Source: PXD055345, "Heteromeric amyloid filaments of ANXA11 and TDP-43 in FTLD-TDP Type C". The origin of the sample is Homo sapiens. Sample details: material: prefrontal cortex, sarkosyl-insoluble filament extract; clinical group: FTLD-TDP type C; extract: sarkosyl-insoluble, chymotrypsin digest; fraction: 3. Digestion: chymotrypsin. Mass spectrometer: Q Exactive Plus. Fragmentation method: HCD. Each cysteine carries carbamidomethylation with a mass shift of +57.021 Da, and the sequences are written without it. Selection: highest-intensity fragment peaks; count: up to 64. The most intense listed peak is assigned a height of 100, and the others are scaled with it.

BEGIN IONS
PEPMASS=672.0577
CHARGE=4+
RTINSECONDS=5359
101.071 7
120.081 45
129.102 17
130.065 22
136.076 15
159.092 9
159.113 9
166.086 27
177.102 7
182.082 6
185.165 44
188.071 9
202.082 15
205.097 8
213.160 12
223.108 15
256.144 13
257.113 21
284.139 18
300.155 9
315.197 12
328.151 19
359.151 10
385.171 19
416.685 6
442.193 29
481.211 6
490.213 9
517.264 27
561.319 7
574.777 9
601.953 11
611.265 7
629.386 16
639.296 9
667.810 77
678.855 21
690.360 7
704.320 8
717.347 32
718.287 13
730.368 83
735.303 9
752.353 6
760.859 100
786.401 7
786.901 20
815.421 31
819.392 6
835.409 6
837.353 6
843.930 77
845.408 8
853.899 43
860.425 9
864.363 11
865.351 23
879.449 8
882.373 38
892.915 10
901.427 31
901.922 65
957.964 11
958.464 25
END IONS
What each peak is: a(1) 101.071, F immonium 120.081, W immonium 159.092, y(5)++ 315.197, b(7)-H2O++ 359.151, b(9)-H2O++ 481.211, b(9)++ 490.213, y(9)++ 517.264, y(10)++ 574.777, y(16)+++ 601.953, y(5) 629.386, y(11)++ 639.296, y(12)++ 667.810, y(13)++ 717.347, b(7) 735.303, y(14)-NH3++ 752.353, y(14)++ 760.859, y(15)++ 853.899, b(8)-H2O 864.363, b(8)-NH3 865.351, b(8) 882.373
Match: QAEHGPDFPWSVGEDMSADGRRQL
Probability: 90%
Runners-up: none
Modified residues: none; Calculated monoisotopic mass: 2684.2038 Da; Share of listed intensity explained: 39%; Backbone bonds with an ion: 10 of 23; From protein: Phosphatidylserine lipase ABHD16A (ABHD16A, O95870); Position in protein: 504-527; Neutral mass: 2684.202 Da; Stretches of unproven order: Q1-D7, M16-D19, G20-L24